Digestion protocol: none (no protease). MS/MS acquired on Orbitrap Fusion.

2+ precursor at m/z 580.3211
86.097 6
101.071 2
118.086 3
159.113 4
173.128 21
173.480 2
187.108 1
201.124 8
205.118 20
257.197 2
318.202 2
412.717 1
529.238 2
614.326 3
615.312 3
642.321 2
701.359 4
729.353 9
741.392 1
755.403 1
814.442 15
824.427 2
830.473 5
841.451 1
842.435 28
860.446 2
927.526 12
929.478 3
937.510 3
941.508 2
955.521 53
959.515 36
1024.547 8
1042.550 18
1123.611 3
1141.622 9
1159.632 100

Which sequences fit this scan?
1. TVEERNLLSV, probability 99%

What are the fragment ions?
* 118.086 = y_1 +V
* 205.118 = y_2 +S
* 318.202 = y_3 +L
* 830.473 = y_7
* 959.515 = y_8 +E
* 201.124 = b_2 +TV
* 615.312 = b_5 +EER
* 729.353 = b_6 +N
* 842.435 = b_7 +L
* 955.521 = b_8 +L
* 1042.550 = b_9 +S
* 187.108 = y_2-H2O
* 941.508 = y_8-H2O
* 824.427 = b_7-H2O
* 412.717 = b_7-H2O²⁺
* 937.510 = b_8-H2O
* 1024.547 = b_9-H2O
* 173.128 = a_2
* 701.359 = a_6
* 814.442 = a_7
* 927.526 = a_8
* 1159.632 = parent
* 529.238 = int. EERN
* 86.097 = imm L/I

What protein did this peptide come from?
14-3-3 protein epsilon (YWHAE, P62258), residues 38 to 47.

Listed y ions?
y1, y2, y3, y7 and y8.